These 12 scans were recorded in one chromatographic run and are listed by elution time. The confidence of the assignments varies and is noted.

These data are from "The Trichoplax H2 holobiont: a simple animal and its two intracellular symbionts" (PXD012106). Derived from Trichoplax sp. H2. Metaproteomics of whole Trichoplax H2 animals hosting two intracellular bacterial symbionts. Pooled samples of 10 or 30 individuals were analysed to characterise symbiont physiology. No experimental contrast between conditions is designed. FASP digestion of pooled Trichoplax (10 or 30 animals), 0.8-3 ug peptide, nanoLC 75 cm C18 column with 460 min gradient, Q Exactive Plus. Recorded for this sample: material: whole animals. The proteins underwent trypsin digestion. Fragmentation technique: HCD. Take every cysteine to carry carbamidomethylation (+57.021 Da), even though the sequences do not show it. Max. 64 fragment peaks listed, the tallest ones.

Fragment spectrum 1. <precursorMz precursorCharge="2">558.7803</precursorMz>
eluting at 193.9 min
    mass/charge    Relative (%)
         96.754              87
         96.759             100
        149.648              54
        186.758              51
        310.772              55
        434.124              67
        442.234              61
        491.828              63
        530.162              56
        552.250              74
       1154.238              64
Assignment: none found

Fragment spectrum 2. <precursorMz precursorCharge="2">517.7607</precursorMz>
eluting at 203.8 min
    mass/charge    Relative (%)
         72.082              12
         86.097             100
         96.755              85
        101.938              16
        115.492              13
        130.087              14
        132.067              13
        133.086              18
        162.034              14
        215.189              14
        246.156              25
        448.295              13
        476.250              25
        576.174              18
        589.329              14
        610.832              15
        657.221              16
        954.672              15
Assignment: ENTTLTEAR
Est. probability: 70%
Explained peaks: 86.097 imm(L/I) | 246.156 y2 | 476.250 y4 | 589.329 y5

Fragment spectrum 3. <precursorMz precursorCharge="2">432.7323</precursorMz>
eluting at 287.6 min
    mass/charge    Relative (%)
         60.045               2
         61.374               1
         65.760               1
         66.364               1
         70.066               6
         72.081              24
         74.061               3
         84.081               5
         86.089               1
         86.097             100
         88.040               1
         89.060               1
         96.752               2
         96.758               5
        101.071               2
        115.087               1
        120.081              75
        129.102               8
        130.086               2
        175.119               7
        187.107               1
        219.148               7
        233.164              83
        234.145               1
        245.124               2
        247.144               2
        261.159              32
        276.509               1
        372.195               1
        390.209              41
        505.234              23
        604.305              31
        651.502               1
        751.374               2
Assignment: LFVDGASR
Est. probability: 90%
Explained peaks: 60.045 imm(S) | 72.081 imm(V) | 86.097 imm(L/I) | 88.040 imm(D) | 120.081 imm(F) | 175.119 y1 | 219.148 internal FV-CO | 233.164 a2 | 245.124 y2-NH3 | 247.144 internal FV | 261.159 b2 | 372.195 y4-H2O | 390.209 y4 | 505.234 y5 | 604.305 y6 | 751.374 y7

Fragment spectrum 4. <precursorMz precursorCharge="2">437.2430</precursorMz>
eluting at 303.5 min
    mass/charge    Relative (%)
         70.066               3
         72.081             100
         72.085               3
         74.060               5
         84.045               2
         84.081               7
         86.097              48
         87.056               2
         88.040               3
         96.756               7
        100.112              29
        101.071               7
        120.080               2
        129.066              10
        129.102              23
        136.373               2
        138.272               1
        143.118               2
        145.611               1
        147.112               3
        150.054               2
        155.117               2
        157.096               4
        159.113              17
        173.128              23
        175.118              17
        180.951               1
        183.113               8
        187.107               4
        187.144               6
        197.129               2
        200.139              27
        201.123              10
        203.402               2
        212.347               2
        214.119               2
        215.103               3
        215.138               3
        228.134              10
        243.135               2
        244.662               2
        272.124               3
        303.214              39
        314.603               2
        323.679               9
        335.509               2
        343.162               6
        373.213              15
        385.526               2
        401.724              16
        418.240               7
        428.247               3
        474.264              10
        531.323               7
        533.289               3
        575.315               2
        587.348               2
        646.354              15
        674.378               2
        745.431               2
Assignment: AGVDIDKR
Est. probability: 95%
Explained peaks: 72.081 imm(V) | 84.081 imm(K-NH3) | 86.097 imm(L/I) | 88.040 imm(D) | 101.071 a2 | 129.066 b2 | 129.102 internal GV-CO | 157.096 internal GV | 175.118 y1 | 187.107 internal VD-CO | 200.139 a3 | 215.103 internal VD | 228.134 b3 | 272.124 internal GVD | 303.214 y2 | 323.679 y5++ | 343.162 b4 | 373.213 y6++ | 401.724 y7++ | 418.240 y3 | 531.323 y4 | 646.354 y5

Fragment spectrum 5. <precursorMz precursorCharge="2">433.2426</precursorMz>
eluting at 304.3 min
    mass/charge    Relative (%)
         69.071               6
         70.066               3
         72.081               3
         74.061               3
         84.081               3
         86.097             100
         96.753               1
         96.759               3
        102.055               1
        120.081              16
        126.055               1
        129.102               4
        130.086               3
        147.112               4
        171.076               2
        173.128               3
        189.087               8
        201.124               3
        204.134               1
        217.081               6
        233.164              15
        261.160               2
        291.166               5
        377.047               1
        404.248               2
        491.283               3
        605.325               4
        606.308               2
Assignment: LYANLSGK
Est. probability: 70%
Explained peaks: 84.081 imm(K-NH3) | 86.097 imm(L/I) | 129.102 y1-H2O | 130.086 y1-NH3 | 147.112 y1 | 173.128 internal LS-CO | 201.124 internal LS | 204.134 y2 | 291.166 y3 | 404.248 y4

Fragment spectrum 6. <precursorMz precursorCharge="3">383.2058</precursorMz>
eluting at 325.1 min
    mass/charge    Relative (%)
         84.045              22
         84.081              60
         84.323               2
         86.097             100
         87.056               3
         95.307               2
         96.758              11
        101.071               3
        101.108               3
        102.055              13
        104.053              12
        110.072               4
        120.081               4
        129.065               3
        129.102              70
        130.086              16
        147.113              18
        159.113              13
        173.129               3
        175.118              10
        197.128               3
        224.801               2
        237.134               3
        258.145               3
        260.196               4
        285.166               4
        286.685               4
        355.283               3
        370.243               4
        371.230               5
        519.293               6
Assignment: none found

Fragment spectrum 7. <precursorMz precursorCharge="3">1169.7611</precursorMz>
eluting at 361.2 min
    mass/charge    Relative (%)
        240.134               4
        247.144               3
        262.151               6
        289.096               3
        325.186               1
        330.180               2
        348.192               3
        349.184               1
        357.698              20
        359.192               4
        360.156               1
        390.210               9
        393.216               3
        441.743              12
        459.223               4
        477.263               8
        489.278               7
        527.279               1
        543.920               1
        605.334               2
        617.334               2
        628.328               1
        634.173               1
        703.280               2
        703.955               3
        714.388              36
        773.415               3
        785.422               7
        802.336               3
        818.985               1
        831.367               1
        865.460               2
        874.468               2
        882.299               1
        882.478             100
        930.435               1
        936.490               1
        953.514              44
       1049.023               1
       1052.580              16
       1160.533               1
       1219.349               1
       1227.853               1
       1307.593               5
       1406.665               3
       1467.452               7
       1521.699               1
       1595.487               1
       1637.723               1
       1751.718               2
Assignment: unassigned

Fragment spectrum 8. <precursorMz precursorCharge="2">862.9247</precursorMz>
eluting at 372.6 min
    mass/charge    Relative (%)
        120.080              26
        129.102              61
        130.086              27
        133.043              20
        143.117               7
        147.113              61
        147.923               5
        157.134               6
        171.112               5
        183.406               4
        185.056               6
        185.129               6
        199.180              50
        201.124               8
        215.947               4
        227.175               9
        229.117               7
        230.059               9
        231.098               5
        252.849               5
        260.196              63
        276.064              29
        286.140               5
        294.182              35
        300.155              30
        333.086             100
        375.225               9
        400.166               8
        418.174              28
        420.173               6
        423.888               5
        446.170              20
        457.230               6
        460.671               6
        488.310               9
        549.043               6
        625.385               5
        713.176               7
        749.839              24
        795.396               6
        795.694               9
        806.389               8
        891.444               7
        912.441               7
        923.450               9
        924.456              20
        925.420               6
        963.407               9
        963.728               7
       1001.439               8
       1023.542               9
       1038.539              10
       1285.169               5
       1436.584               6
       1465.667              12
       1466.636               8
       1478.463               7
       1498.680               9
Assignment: ILSCNNNQNFYPIK
Est. probability: 40%
Explained peaks: 120.080 imm(F) | 129.102 y1-H2O | 130.086 y1-NH3 | 133.043 imm(C(cam)) | 147.113 y1 | 199.180 a2 | 227.175 b2 | 260.196 y2 | 749.839 y12++ | 806.389 y13++ | 1023.542 y8 | 1465.667 b12 | 1498.680 y12

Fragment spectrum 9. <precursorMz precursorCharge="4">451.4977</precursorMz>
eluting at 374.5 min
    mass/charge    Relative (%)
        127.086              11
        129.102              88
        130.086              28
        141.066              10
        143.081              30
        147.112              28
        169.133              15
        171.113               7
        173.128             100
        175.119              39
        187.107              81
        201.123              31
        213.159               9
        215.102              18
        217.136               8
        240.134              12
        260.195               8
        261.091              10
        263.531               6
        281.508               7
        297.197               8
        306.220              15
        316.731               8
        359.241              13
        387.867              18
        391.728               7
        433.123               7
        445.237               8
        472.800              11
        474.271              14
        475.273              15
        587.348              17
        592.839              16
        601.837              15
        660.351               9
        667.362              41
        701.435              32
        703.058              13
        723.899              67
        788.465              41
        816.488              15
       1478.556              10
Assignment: AADVLMEEKSEIRLAK
Est. probability: 90%
Explained peaks: 129.102 y1-H2O | 130.086 y1-NH3 | 143.081 b2 | 147.112 y1 | 201.123 y2-NH3 | 445.237 y11+++ | 472.800 y8++ | 592.839 y10-H2O++ | 601.837 y10++ | 667.362 y11++ | 723.899 y12++ | 816.488 y7

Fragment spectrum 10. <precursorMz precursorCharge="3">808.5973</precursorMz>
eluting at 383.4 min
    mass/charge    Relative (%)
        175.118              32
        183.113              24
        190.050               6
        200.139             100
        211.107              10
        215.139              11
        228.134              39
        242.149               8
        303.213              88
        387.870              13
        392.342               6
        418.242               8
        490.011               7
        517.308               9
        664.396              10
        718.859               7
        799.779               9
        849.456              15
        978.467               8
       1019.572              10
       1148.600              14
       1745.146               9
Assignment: unknown

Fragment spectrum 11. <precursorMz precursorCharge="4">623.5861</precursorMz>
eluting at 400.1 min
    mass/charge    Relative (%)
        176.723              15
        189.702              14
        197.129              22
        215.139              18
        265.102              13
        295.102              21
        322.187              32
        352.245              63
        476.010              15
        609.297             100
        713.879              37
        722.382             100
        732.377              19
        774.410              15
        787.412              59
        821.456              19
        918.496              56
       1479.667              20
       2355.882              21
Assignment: RSQEVDKIVLEEFPVISAEFR
Est. probability: 90%
Explained peaks: 197.129 internal PV | 322.187 y2 | 609.297 y5 | 713.879 b12++ | 722.382 y6 | 787.412 b13++ | 821.456 y7 | 918.496 y8

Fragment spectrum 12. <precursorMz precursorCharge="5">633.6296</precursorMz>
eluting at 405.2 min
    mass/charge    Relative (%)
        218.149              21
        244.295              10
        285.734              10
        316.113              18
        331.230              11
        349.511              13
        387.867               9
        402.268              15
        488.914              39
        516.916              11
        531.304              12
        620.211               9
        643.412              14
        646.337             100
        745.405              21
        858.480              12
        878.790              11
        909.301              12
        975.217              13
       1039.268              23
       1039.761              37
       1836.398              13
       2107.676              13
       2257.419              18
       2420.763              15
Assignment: no reliable match